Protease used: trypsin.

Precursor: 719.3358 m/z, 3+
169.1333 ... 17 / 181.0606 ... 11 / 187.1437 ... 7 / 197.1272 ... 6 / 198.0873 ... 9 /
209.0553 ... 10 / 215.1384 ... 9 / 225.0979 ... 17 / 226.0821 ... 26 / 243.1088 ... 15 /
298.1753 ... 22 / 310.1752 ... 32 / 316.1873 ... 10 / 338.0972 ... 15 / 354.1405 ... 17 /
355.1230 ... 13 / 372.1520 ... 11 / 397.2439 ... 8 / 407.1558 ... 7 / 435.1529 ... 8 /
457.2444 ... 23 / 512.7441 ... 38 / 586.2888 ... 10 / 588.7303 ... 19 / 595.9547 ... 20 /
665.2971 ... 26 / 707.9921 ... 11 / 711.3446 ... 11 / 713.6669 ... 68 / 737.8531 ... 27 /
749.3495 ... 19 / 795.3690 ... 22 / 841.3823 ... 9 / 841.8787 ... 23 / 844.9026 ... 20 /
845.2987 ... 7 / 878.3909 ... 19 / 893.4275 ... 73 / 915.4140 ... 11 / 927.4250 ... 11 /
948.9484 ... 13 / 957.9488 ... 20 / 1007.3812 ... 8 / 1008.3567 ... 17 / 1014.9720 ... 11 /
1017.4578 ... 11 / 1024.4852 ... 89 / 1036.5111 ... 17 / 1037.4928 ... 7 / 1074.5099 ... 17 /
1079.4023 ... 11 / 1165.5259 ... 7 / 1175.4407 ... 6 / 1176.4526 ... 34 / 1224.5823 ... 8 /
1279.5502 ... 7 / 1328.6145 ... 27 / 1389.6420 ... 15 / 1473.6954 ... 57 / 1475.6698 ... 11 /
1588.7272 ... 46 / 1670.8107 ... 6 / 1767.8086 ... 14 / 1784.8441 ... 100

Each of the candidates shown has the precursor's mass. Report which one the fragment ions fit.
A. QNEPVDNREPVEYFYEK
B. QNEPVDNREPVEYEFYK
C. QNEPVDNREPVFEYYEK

B fits best. Ion matches (b and y): 9 for A, 11 for B and 7 for C.

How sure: 99%
Fragment matches:
m/z 169.1333: PV-CO internal
m/z 197.1272: PV internal
m/z 225.0979: b2-H2O
m/z 226.0821: b2-NH3
m/z 243.1088: b2
m/z 310.1752: y2
m/z 354.1405: b3-H2O
m/z 355.1230: b3-NH3
m/z 372.1520: b3
m/z 457.2444: y3
m/z 586.2888: y4
m/z 711.3446: PVDNRE internal
m/z 713.6669: precursor-NH3(3+)
m/z 749.3495: y5
m/z 841.3823: b14-H2O(2+)
m/z 878.3909: y6
m/z 1074.5099: y8
m/z 1389.6420: b12-H2O
m/z 1473.6954: y11
m/z 1588.7272: y12
m/z 1767.8086: y14-NH3
m/z 1784.8441: y14